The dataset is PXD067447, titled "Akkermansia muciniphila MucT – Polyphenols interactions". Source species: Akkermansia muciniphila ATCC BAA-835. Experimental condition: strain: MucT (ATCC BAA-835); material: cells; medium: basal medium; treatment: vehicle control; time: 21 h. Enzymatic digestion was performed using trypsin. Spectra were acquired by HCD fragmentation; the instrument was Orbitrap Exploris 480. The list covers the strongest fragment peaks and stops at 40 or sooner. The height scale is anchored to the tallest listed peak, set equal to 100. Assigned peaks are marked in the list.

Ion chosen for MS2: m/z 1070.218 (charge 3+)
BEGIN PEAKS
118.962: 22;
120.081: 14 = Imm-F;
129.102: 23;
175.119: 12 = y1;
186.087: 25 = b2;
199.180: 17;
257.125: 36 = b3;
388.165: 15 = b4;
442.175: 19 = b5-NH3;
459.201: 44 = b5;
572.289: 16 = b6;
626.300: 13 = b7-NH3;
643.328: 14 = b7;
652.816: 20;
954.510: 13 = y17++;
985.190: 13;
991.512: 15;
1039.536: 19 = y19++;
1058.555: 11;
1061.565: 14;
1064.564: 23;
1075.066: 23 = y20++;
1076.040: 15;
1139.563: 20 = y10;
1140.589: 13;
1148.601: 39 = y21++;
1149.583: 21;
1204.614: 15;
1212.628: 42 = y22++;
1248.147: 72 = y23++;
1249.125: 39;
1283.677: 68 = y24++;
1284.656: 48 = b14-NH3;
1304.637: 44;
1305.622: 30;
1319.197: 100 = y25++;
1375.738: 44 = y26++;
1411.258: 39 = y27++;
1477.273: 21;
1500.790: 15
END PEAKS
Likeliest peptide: NAAMAIAAAQFAGLNVKQLADSMSRFEGVAR
Certainty: 90%
Other candidates: n/a
Theoretical neutral mass: 3207.6281 Da | Intensity explained: 66% | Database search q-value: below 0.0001 | Protein match: UDP-N-acetylmuramate (Amuc_0681, B2UPY3) | Location: 283-313 | Taxon: Akkermansia muciniphila | Stretches of unproven order: N1-A2, G13-L14, N15-D21, S22-A30